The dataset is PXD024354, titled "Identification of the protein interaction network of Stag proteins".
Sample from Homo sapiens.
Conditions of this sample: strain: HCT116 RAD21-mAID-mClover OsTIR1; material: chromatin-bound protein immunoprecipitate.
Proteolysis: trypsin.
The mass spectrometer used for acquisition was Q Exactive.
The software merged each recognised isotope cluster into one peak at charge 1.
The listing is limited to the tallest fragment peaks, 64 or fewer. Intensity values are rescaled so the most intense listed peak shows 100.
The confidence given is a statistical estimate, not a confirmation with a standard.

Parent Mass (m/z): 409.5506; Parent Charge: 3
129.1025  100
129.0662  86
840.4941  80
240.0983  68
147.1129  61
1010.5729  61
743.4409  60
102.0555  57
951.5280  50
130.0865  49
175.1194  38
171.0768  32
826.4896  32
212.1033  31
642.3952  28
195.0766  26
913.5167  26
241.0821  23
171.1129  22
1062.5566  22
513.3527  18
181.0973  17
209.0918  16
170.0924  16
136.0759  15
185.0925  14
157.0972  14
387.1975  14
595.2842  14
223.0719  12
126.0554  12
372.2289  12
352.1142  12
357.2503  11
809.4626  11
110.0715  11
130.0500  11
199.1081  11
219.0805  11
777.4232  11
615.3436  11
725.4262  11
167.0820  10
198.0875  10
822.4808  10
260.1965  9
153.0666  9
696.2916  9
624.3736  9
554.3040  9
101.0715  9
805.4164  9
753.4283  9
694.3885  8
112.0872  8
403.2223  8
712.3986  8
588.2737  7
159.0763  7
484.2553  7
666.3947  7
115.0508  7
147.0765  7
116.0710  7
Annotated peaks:
imm. Q: 101.07
a_1: 102.06
imm. R-NH3: 112.09
y_1-H2O: 129.10
y_1-NH3: 130.09
y_1: 147.11
b_2-H2O: 240.10
b_2-NH3: 241.08
y_2: 260.20
y_3: 357.25
y_6++: 372.23
int TER: 387.20
int PTER: 484.26
y_4: 513.35
y_5: 642.40
int PTERPL: 694.39
b_6-H2O: 696.29
y_6-H2O: 725.43
y_6: 743.44
y_7-H2O: 822.48
y_7: 840.49
y_8-H2O: 951.53
ID: EQEPTERPLK
ID confidence: 0.99
Molecular formula: C52H87N15O19; Calculated mass: 1225.6303 Da; Precursor error: -0.2 ppm; Intensity explained: 49%; Cleavages seen: 7 of 9; Organism: Homo sapiens; Measured neutral mass: 1225.630 Da